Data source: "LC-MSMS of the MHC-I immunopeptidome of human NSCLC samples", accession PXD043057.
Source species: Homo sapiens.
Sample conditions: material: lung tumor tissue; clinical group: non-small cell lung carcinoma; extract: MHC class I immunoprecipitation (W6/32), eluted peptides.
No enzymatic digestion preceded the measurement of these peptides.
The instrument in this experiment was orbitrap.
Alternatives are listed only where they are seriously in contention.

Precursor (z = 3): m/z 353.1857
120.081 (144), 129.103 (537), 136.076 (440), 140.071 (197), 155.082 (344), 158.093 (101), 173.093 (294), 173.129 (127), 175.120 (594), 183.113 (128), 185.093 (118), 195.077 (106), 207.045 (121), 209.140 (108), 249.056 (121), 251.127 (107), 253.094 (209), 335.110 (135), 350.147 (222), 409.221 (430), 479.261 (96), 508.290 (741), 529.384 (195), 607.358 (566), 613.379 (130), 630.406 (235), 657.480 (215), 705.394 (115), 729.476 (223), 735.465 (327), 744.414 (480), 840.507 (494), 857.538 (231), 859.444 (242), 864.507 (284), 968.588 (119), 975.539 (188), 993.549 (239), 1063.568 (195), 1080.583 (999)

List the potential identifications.
TPDHVVYAR
Conf.: very high

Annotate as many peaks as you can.
136.076: imm Y, 158.093: y1-NH3, 175.120: y1, 350.147: internal PDH, 409.221: y3, 508.290: y4, 607.358: y5, 744.414: y6, 859.444: y7

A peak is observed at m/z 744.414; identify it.
The annotation at m/z 744.414 is y6, which stands for the last 6 residues (HVVYAR), charge 1+.

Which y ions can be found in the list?
y1, y3, y4, y5, y6 and y7.

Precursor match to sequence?
Error in ppm: 0.0 (calculated m/z 353.1857).

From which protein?
Caveolae-associated protein 1 (CAVIN1, Q6NZI2), residues 302 to 310.